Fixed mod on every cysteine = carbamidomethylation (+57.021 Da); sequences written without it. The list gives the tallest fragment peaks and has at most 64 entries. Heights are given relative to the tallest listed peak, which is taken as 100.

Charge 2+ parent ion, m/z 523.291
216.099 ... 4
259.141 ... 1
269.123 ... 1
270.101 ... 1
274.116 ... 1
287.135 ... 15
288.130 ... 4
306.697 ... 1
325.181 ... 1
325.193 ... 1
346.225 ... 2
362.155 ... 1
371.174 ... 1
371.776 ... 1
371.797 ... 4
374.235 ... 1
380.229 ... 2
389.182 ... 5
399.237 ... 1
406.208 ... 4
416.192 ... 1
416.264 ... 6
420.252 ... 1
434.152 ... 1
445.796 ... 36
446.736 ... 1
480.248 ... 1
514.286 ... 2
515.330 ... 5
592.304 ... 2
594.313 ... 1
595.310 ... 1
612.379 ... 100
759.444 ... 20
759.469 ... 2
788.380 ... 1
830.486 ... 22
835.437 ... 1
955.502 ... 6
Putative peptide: TNAFPVAGIR (very strong, 99%)
Mods: none
Formula: C47H76N14O13
Calculated monoisotopic mass: 1044.5716 Da
Bonds covered: 5 of 9
Protein: TonB-dependent outer membrane receptor (CCNA_01034, A0A0H3C8G9)
Residues: 238-247
Neutral mass: 1044.567 Da
Cleavage: one end was not made by the enzyme
Order not fixed by the main ion series: T1-N2, A7-R10
Assignments:
612.379 → y6
830.486 → y8
759.444 → y7
287.135 → b3
416.264 → y4
515.330 → y5
216.099 → b2
514.286 → precursor-H2O^2+
380.229 → y7^2+
399.237 → y4-NH3
306.697 → y6^2+
416.192 → b4-H2O
269.123 → b3-H2O
259.141 → a3

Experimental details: The biological source of the sample is Caulobacter vibrioides NA1000. The sample: strain: NA1000; medium: PYE. The sample was digested using trypsin. Spectrometer: timsTOF Pro.